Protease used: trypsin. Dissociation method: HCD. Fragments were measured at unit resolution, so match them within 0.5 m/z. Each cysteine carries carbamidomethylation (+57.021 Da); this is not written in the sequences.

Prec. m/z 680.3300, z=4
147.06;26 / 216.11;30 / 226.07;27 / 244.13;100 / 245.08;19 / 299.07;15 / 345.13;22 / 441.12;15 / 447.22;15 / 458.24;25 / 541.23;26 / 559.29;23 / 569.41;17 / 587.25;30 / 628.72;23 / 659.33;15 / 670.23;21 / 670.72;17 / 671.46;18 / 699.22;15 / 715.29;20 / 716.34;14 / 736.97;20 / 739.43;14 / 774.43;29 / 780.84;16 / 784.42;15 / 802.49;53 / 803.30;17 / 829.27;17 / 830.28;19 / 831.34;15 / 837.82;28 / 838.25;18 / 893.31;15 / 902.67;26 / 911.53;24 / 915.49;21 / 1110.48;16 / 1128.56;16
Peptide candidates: {"KTSQLTDHSEETN[Deamidated]SDELSKELTPK": "favoured, 70%", "KTSQ[Deamidated]LTDHSEETNSDELSKELTPK": "outside chance, 15%", "something unlisted": "outside chance, 15%"}
Measured neutral mass: 2717.291 Da
What each peak is for the leading candidate:
147.06,y1
226.07,y2-H2O
244.13,y2
299.07,b3-H2O
345.13,y3
458.24,y4
541.23,b5-NH3
587.25,y5
628.72,b11^2
659.33,b6
670.23,b12-H2O^2
715.29,y6
736.97,b13^2
774.43,b7
780.84,b14^2
784.42,y7-H2O
802.49,y7
803.30,y7 iso1
829.27,b15-NH3^2 or b15-H2O^2
837.82,b15^2
893.31,b16-H2O^2 or b8-H2O
902.67,b16^2
911.53,b8
915.49,y8
1110.48,b10-NH3
1128.56,y20-H2O^2